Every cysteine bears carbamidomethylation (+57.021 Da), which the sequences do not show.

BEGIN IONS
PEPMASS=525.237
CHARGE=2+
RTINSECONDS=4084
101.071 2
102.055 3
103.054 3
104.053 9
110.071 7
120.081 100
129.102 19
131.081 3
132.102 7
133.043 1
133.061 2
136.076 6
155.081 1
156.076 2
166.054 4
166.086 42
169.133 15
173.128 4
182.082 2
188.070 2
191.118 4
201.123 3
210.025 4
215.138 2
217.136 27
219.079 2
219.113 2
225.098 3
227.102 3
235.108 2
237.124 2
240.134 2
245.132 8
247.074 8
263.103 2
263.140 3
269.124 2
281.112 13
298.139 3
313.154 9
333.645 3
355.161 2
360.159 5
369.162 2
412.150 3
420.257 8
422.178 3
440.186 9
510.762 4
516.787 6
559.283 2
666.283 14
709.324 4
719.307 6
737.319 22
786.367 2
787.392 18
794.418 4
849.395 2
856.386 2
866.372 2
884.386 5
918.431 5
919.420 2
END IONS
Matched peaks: Q immonium 101.071 | E immonium 102.055 | H immonium 110.071 | F immonium 120.081 | y1 166.086 | internal AF-CO 191.118 | internal AF 219.113 | b2 225.098 | internal PE 227.102 | b5²⁺ 269.124 | internal PEA 298.139 | y2 313.154 | b6²⁺ 333.645 | b7-H2O²⁺ 360.159 | b7²⁺ 369.162 | b4-H2O 422.178 | b4 440.186 | b6 666.283 | a7 709.324 | b7-H2O 719.307 | b7 737.319 | b8-H2O 866.372 | b8 884.386
Top candidate: HSQSPEAFF
Assignment confidence: confident, 99%
Molecular formula: C48H64N12O15; Monoisotopic mass: 1048.4614 Da; Bonds covered: 6 of 8; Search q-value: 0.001; Source protein: 2-oxoisovalerate dehydrogenase subunit beta, mitochondrial (BCKDHB, P21953); Residues: 196-204

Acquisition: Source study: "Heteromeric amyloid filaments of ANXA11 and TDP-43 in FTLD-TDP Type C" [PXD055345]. Material from Homo sapiens was analysed. Peptides were generated by digestion with chymotrypsin. Note that the data were acquired on Q Exactive Plus with HCD fragmentation.